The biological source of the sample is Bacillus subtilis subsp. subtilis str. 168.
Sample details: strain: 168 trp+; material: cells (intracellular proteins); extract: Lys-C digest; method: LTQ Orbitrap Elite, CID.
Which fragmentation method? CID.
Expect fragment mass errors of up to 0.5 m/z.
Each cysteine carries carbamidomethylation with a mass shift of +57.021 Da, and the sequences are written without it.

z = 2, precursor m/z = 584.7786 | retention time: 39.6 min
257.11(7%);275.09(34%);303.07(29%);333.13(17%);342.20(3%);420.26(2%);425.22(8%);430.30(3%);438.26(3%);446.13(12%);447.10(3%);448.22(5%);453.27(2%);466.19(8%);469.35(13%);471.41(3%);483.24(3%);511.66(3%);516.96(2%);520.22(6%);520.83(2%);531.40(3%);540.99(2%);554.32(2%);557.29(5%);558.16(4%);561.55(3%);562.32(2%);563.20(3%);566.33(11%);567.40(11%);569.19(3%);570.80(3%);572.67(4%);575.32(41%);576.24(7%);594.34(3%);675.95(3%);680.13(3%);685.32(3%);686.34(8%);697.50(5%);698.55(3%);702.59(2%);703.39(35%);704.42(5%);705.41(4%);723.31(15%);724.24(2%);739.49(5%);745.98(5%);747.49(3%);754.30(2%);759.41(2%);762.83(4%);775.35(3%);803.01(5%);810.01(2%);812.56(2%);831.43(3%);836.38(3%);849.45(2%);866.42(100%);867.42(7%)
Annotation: 333.13 = y3 +GEK | 446.13 = y4 +I | 575.32 = y5 +E | 703.39 = y6 +Q | 866.42 = y7 +Y | 303.07 = b2 +[Delta:H(2)C(2)]-EF | 466.19 = b3 +Y | 594.34 = b4 +Q | 723.31 = b5 +E | 836.38 = b6 +I | 557.29 = y5-H2O | 685.32 = y6-H2O | 686.34 = y6-NH3 | 448.22 = b3-H2O | 275.09 = a2 | 438.26 = a3 | 566.33 = a4 | 447.10 = y4 M+1 | 704.42 = y6 M+1 | 724.24 = b5 M+1 | 867.42 = y7 M+1
Candidate: [Delta:H(2)C(2)]-EFYQEIGEK 80%
Measured neutral mass: 1167.543 Da